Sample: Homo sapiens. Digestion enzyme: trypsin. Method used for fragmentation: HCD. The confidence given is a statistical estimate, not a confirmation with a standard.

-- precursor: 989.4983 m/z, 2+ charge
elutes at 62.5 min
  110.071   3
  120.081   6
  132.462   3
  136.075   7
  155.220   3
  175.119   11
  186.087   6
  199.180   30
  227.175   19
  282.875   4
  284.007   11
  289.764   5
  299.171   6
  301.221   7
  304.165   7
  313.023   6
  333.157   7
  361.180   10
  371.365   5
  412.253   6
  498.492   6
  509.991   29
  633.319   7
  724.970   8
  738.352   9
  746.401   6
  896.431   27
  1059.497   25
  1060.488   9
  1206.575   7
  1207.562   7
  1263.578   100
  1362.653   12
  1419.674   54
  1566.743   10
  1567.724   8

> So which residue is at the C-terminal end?
R (arginine).

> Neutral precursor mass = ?
The expression (m/z − 1.00728) × 2 evaluates to 1976.982 Da.

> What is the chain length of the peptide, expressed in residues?
Peptide length = 18 residues.

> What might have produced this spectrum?
IIGQFGVGFYSAFMVADR [99%]

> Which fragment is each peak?
  120.08 imm F
  136.08 imm Y
  175.12 y1
  186.09 internal GQ
  199.18 a2
  227.18 b2
  299.17 internal IGQ
  304.17 internal FGV
  333.16 internal GQF
  361.18 y3
  412.25 b4
  738.35 y6
  896.43 y8
  1059.50 y9
  1206.58 y10
  1263.58 y11
  1362.65 y12
  1419.67 y13
  1566.74 y14

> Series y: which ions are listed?
y1, y3, y6, y8, y9, y10, y11, y12, y13 and y14.